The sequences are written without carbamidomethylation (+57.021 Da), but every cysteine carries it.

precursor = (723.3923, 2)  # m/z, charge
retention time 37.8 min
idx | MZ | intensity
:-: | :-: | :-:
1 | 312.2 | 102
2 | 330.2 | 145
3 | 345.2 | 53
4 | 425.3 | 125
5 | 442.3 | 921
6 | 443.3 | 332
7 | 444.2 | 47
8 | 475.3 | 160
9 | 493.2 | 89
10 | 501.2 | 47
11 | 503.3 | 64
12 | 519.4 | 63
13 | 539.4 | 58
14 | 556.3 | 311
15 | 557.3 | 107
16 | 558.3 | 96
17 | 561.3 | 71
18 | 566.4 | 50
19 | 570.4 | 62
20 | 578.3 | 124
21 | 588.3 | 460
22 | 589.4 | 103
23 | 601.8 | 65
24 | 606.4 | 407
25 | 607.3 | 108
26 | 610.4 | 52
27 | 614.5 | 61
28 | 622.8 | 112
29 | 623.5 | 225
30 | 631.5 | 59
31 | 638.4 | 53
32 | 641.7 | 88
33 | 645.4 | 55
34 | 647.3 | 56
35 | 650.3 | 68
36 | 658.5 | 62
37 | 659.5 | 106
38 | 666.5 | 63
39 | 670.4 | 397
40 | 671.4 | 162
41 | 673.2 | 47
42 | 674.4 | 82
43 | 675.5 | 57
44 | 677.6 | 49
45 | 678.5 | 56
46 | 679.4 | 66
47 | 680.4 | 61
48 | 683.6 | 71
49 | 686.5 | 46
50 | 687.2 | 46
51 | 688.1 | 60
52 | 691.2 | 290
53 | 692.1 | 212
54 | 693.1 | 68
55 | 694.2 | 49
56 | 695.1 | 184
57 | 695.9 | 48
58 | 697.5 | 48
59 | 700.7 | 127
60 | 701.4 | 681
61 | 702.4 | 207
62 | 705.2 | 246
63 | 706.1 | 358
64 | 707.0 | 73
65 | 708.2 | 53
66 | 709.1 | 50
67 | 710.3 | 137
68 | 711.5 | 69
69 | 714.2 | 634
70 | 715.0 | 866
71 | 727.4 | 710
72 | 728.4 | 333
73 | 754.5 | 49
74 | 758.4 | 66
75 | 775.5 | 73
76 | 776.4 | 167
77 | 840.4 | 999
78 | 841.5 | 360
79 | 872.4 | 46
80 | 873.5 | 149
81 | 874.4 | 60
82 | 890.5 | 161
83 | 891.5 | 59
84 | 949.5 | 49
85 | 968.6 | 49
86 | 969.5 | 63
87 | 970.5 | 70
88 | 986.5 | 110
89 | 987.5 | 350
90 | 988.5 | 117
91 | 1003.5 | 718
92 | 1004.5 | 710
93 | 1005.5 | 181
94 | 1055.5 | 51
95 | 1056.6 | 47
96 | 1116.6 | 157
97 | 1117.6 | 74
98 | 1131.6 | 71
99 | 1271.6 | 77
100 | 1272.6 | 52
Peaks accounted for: 345.2 y3 +GLR, 442.3 y4 +P, 556.3 y5 +N, 670.4 y6 +N, 727.4 y7 +G, 840.4 y8 +L, 1003.5 y9 +Y, 1116.6 y10 +L, 623.5 y11²⁺ +E, 330.2 b3 +LSE, 606.4 b5 +LY, 776.4 b7 +LG, 890.5 b8 +N, 1271.6 b12, 539.4 y5-NH3, 710.3 y7-NH3, 312.2 b3-H2O, 588.3 b5-H2O, 701.4 b6-H2O, 758.4 b7-H2O, 872.4 b8-H2O, 873.5 b8-NH3, 986.5 b9-H2O, 987.5 b9-NH3, 578.3 a5, 425.3 y4-NH3 or b4-H2O, 714.2 parent-H2O²⁺, 557.3 y5 M+1, 589.4 b5-H2O M+1, 607.3 b5 M+1, 671.4 y6 M+1, 702.4 b6-H2O M+1, 711.5 y7-NH3 M+1, 728.4 y7 M+1, 841.5 y8 M+1, 874.4 b8-NH3 M+1, 891.5 b8 M+1, 988.5 b9-NH3 M+1, 1117.6 y10 M+1, 1272.6 b12 M+1
ID: LSELYLGNNPGLR, 99%
Formula: C64H104N18O20; Monoisotopic mass: 1444.7674 Da; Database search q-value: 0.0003; Observed mass: 1444.770 Da; Cleavage: one end was not made by the enzyme; Order not fixed by the main ion series: L1-S2, G11-L12

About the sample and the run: Fragmentation: CID; instrument: Orbitrap Fusion ETD. Fragment m/z values are accurate only to about 0.5. Sample: chemically synthesised peptides.